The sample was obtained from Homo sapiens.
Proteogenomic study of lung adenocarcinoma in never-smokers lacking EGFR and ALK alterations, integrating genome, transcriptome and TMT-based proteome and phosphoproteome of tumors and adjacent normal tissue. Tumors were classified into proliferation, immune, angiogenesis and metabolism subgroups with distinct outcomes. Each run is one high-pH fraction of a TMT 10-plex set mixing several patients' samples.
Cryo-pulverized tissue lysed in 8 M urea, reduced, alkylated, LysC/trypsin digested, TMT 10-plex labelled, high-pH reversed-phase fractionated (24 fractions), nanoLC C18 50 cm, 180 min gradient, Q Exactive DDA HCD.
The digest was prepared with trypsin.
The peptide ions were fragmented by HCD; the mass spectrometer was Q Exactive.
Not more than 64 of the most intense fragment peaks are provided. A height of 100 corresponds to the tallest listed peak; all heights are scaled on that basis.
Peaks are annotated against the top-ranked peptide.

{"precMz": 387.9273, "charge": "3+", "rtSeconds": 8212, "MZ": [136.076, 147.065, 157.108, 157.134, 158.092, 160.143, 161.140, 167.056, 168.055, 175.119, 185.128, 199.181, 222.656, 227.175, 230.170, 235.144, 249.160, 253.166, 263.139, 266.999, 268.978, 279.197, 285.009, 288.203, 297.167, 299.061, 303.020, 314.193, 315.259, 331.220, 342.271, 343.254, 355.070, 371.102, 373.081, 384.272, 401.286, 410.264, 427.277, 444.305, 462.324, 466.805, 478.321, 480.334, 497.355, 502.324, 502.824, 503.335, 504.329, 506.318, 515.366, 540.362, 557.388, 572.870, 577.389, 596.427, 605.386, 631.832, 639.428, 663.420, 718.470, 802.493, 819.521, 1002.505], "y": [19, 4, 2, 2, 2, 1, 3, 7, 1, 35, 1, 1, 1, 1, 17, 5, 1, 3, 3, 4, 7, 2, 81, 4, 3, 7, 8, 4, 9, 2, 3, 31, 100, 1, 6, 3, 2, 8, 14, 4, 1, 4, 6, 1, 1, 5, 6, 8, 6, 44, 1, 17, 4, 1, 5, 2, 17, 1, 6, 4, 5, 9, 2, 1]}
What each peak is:
- y1, 175.119
- y2, 331.220
- y3, 444.305
- y3^2, 222.656
- y4, 557.388
- y4^2, 279.197
- y6, 819.521
- y6^2, 410.264
- b1, 343.254
- b2, 506.318
- b3, 605.386
- b4, 718.470
- y1-H2O, 157.108
- y1-NH3, 158.092
- y2-NH3, 314.193
- y3-NH3, 427.277
- y4-NH3, 540.362
- y5-NH3, 639.428
- y6-NH3, 802.493
- a1, 315.259
- a2, 478.321
- a3, 577.389
- internal LL-CO, 199.181
- internal LL, 227.175
- internal YV-CO, 235.144
- internal YV, 263.139
- Y immonium, 136.076
- cleaved tag, 230.170
Matches:
1) [TMT6plex]-IYVLLRR, probability 99%
Calculated mass: 1160.7597 Da
Protein match: Enhancer of rudimentary homolog (ERH, P84090)
Location: 91-97
Protein's organism: Homo sapiens